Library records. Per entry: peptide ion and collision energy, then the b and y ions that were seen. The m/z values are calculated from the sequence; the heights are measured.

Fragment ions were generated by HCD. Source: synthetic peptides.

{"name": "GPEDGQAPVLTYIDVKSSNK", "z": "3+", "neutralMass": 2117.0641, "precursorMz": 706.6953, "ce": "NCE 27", "peaks": [[1463.810, 105, "y13"], [1366.758, 19, "y12"], [1267.689, 115, "y11"], [1228.584, 49, "b12"], [1154.605, 225, "y10"], [1065.521, 73, "b11"], [1053.557, 223, "y9"], [982.502, 221, "y18^2"], [964.473, 87, "b10"], [917.981, 358, "y17^2"], [890.494, 270, "y8"], [860.467, 334, "y16^2"], [851.389, 167, "b9"], [831.957, 95, "y15^2"], [777.410, 357, "y7"], [767.927, 677, "y14^2"], [752.321, 20, "b8"], [732.409, 999, "y13^2"], [683.882, 32, "y12^2"], [662.383, 122, "y6"], [655.268, 208, "b7"], [634.348, 142, "y11^2"], [584.231, 126, "b6"], [577.806, 154, "y10^2"], [563.315, 102, "y5"], [527.282, 107, "y9^2"], [456.173, 90, "b5"], [445.751, 99, "y8^2"], [435.220, 139, "y4"], [399.151, 260, "b4"], [389.209, 19, "y7^2"], [348.188, 29, "y3"], [331.695, 73, "y6^2"], [284.124, 306, "b3"], [261.156, 31, "y2"], [155.081, 319, "b2"], [147.113, 68, "y1"]]}

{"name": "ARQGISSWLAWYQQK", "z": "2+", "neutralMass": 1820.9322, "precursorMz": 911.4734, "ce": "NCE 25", "peaks": [[1547.775, 125, "b13"], [1419.717, 256, "b12"], [1296.637, 63, "y10"], [1256.653, 553, "b11"], [1122.573, 62, "y8"], [1070.574, 774, "b10"], [999.537, 515, "b9"], [936.494, 175, "y7"], [886.453, 272, "b8"], [838.421, 65, "b14^2"], [823.410, 531, "y6"], [752.373, 623, "y5"], [700.374, 380, "b7"], [628.830, 98, "b11^2"], [613.342, 117, "b6"], [566.293, 999, "y4"], [526.310, 262, "b5"], [500.272, 54, "b9^2"], [403.230, 488, "y3"], [275.171, 701, "y2"], [147.113, 338, "y1"]]}

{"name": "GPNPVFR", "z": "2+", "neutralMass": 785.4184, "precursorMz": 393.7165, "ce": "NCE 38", "peaks": [[632.352, 305, "y5"], [518.309, 999, "y4"], [421.256, 170, "y3"], [322.187, 190, "y2"], [269.124, 24, "b3"], [259.658, 80, "y4^2"], [175.119, 356, "y1"], [155.081, 261, "b2"]]}

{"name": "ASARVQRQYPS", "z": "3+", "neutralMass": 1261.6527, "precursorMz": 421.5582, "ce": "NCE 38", "peaks": [[897.501, 30, "b8"], [877.453, 95, "y7"], [778.384, 50, "y6"], [769.443, 40, "b7"], [650.326, 37, "y5"], [613.342, 74, "b6"], [596.315, 899, "y10^2"], [579.312, 11, "b10^2"], [552.799, 579, "y9^2"], [530.786, 192, "b9^2"], [517.281, 948, "y8^2"], [485.283, 29, "b5"], [449.254, 854, "b8^2"], [386.215, 55, "b4"], [385.225, 999, "b7^2"], [366.166, 47, "y3"], [203.103, 983, "y2"], [159.076, 259, "b2"]]}

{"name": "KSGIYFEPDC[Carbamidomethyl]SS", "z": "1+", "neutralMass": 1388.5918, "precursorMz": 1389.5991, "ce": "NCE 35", "peaks": [[1284.557, 27, "b11"], [1197.525, 28, "b10"], [1037.494, 120, "b9"], [1004.367, 37, "y8"], [922.467, 35, "b8"], [841.303, 16, "y7"], [825.414, 875, "b7"], [696.372, 308, "b6"], [694.235, 56, "y6"], [565.192, 999, "y5"], [549.303, 277, "b5"], [468.139, 46, "y4"], [386.240, 199, "b4"], [353.113, 187, "y3"], [273.156, 40, "b3"], [216.134, 54, "b2"]]}

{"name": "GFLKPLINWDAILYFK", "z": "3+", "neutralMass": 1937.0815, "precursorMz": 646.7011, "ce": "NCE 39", "peaks": [[1282.683, 24, "y10"], [1169.599, 51, "y9"], [1055.556, 97, "y8"], [883.540, 149, "b8"], [869.477, 316, "y7"], [769.497, 195, "b7"], [754.450, 343, "y6"], [683.413, 196, "y5"], [656.413, 373, "b6"], [570.329, 589, "y4"], [543.329, 85, "b5"], [457.245, 729, "y3"], [446.276, 25, "b4"], [342.210, 20, "y5^2"], [318.181, 196, "b3"], [294.181, 999, "y2"], [205.097, 408, "b2"], [147.113, 547, "y1"]]}

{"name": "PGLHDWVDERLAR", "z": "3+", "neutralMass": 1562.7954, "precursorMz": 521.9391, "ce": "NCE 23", "peaks": [[920.426, 201, "b8"], [733.879, 75, "y12^2"], [705.368, 27, "y11^2"], [695.349, 17, "b12^2"], [648.826, 138, "y10^2"], [580.296, 102, "y9^2"], [522.783, 614, "y8^2"], [520.251, 89, "b5"], [322.696, 999, "y5^2"], [268.166, 56, "b3"], [258.174, 29, "y4^2"], [175.119, 32, "y1"], [155.081, 65, "b2"]]}

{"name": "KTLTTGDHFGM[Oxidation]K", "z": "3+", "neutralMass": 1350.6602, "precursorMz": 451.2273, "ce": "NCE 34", "peaks": [[1009.441, 999, "y9"], [908.393, 742, "y8"], [807.345, 552, "y7"], [717.378, 475, "b7"], [635.297, 339, "y5"], [612.290, 565, "y11^2"], [603.285, 433, "b11^2"], [561.766, 453, "y10^2"], [529.767, 381, "b10^2"], [505.224, 958, "y9^2"], [501.256, 234, "b9^2"], [498.238, 656, "y4"], [454.700, 456, "y8^2"], [427.722, 223, "b8^2"], [404.176, 308, "y7^2"], [351.170, 517, "y3"], [318.152, 481, "y5^2"], [294.148, 145, "y2"], [230.150, 258, "b2"], [147.113, 992, "y1"]]}

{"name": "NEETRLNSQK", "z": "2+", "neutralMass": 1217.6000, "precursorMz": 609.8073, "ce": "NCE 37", "peaks": [[1104.564, 144, "y9"], [1072.502, 631, "b9"], [975.522, 830, "y8"], [944.443, 661, "b8"], [857.411, 658, "b7"], [846.479, 520, "y7"], [745.432, 145, "y6"], [743.368, 220, "b6"], [630.284, 415, "b5"], [589.330, 238, "y5"], [552.786, 194, "y9^2"], [488.265, 239, "y8^2"], [476.246, 174, "y4"], [472.725, 94, "b8^2"], [429.209, 73, "b7^2"], [423.743, 180, "y7^2"], [373.135, 247, "b3"], [362.203, 344, "y3"], [275.171, 145, "y2"], [244.093, 897, "b2"], [147.113, 999, "y1"]]}

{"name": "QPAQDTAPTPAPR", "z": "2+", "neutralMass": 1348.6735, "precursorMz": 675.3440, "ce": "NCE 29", "peaks": [[1221.622, 10, "y12"], [1124.569, 198, "y11"], [1053.532, 77, "y10"], [925.474, 304, "y9"], [810.447, 319, "y8"], [712.326, 8, "b7"], [709.399, 304, "y7"], [638.362, 999, "y6"], [611.315, 80, "y12^2"], [562.788, 9, "y11^2"], [541.309, 46, "y5"], [527.270, 10, "y10^2"], [440.262, 255, "y4"], [425.214, 13, "b4"], [343.209, 17, "y3"], [319.685, 19, "y6^2"], [297.156, 146, "b3"], [272.172, 125, "y2"], [226.119, 28, "b2"], [175.119, 29, "y1"]]}

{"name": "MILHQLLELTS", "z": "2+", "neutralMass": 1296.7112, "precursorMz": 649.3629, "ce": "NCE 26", "peaks": [[1192.676, 29, "b10"], [1091.628, 651, "b9"], [1053.594, 18, "y9"], [978.544, 999, "b8"], [849.502, 297, "b7"], [736.417, 187, "b6"], [623.333, 73, "b5"], [596.842, 419, "b10^2"], [562.308, 17, "y5"], [546.318, 201, "b9^2"], [495.275, 37, "b4"], [489.776, 342, "b8^2"], [449.224, 39, "y4"], [425.254, 53, "b7^2"], [358.216, 18, "b3"], [320.182, 68, "y3"], [245.132, 50, "b2"], [207.098, 581, "y2"], [106.050, 29, "y1"], [104.052, 22, "immonium M"]]}